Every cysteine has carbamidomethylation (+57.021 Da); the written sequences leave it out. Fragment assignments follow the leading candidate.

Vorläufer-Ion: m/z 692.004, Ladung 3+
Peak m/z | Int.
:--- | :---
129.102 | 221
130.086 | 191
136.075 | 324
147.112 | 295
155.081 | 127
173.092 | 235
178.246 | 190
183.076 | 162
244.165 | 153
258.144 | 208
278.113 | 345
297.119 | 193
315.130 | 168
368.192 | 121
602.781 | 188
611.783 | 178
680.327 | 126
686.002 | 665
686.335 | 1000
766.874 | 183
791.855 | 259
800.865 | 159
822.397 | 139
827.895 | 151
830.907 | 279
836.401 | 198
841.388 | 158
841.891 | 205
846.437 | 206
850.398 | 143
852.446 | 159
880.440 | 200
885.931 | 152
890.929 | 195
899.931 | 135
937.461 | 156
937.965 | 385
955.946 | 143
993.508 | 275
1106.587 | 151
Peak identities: y1-H2O at 129.10; y1-NH3 at 130.09; immonium Y at 136.08; y1 at 147.11; a2 at 173.09; b2-H2O at 183.08; y2-H2O at 258.14; b3-H2O at 297.12; b3 at 315.13; parent-H2O^3 at 686.00; parent-H2O^3 iso1 at 686.34; y13^2 at 766.87; y14-NH3^2 at 822.40; y14^2 at 830.91; y7 at 852.45; y15^2 at 880.44; y16^2 at 937.46
Ranked matches:
#1 EANVQLVTLTDYQSVVEK, carrying a calcium ion in place of two protons (+37.947 Da) at an undetermined site (0.40)

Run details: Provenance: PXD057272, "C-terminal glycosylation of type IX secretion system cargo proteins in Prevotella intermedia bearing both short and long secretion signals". Species: Prevotella intermedia ATCC 25611 = DSM 20706. Conditions of this sample: strain: ATCC 25611; medium: brain-heart infusion and tryptic soy broth with hemin, vitamin K and cysteine; time: 24 h growth. The proteins had been digested by trypsin. Fragmentation by HCD; spectra measured on Orbitrap Fusion Lumos.